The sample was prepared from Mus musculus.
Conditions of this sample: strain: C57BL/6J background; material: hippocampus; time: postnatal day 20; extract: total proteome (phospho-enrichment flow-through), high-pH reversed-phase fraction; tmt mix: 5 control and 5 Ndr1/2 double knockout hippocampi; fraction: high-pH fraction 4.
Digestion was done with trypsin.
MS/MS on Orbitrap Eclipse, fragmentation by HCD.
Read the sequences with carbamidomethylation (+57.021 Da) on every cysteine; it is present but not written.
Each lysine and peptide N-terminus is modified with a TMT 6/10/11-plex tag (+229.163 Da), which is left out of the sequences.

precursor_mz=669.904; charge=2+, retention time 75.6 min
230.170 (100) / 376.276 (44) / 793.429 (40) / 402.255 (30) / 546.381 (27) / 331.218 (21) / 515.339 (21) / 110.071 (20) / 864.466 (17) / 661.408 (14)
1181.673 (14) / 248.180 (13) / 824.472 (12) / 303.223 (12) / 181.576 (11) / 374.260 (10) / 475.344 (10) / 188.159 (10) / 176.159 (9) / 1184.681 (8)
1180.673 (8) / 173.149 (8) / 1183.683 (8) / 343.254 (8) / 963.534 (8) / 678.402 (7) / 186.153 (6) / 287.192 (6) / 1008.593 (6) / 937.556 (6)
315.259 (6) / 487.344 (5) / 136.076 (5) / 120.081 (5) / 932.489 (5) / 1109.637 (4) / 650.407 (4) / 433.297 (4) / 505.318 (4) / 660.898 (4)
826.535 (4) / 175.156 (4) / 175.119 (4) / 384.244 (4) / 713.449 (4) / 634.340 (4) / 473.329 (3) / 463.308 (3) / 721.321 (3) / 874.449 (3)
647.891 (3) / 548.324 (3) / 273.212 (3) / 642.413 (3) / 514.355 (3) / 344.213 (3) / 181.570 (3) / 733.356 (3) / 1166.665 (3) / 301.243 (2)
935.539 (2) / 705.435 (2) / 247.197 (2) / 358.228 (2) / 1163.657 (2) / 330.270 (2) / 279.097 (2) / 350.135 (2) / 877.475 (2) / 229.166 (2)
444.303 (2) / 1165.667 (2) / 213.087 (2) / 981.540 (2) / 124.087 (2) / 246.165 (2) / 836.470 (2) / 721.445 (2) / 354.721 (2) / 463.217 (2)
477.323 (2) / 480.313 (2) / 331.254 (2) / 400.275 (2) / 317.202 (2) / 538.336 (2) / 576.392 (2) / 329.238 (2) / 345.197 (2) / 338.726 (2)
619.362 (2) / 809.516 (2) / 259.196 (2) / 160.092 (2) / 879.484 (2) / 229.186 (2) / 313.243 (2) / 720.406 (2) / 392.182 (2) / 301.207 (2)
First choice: TALYDAVK
Posterior probability: 0.99
Molecular formula: C56[13C]8H105N11[15N]2O17
Calculated mass: 1337.7960 Da
Explained intensity: 60%
Bond coverage: 7 of 7
What each peak is: immonium Y at 136.076 | whole tag at 230.170 | YD internal at 279.097 | a1 at 303.223 | b1 at 331.218 | YDA internal at 350.135 | a2 at 374.260 | y1 at 376.276 | b2-H2O at 384.244 | LYD internal at 392.182 | b2 at 402.255 | ALYD internal at 463.217 | y2 at 475.344 | a3 at 487.344 | b3 at 515.339 | y3 at 546.381 | a4 at 650.407 | p-H2O++ at 660.898 | y4 at 661.408 | b4 at 678.402 | b5 at 793.429 | y5 at 824.472 | a6 at 836.470 | b6 at 864.466 | a7 at 935.539 | y6 at 937.556 | b7 at 963.534 | y7 at 1008.593